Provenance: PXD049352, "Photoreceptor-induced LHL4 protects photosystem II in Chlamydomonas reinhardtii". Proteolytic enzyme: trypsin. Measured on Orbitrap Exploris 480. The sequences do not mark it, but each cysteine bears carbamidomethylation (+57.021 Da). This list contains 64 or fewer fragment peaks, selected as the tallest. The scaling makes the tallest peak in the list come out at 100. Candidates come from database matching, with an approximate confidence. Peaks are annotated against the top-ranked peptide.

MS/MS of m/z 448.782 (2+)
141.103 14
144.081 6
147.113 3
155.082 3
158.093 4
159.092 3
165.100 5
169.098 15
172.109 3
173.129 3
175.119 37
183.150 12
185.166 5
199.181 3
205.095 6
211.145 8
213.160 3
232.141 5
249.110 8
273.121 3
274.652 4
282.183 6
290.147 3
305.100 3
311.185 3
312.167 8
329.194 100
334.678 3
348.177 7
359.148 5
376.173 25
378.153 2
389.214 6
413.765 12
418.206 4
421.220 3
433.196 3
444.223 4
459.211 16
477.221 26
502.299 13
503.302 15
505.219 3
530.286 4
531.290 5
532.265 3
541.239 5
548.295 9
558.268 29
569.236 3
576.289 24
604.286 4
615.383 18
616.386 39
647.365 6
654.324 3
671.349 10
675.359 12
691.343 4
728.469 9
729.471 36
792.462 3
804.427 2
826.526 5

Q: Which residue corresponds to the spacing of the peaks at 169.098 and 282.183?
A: That is a gap of 113.085, so it matches leucine or isoleucine (L/I) (residue mass 113.084).

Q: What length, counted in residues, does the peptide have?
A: Residues: 8.

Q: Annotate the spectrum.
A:
- 175.119: y1
- 290.147: y2
- 389.214: y3
- 502.299: y4
- 615.383: y5
- 728.469: y6
- 169.098: b2
- 282.183: b3
- 158.093: y1-NH3
- 273.121: y2-NH3
- 141.103: a2

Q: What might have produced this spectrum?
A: APLLLVDR [0.99]

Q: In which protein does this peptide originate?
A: G domain-containing protein (CHLRE_14g616600v5, A0A2K3CXP1), residues 157 to 164.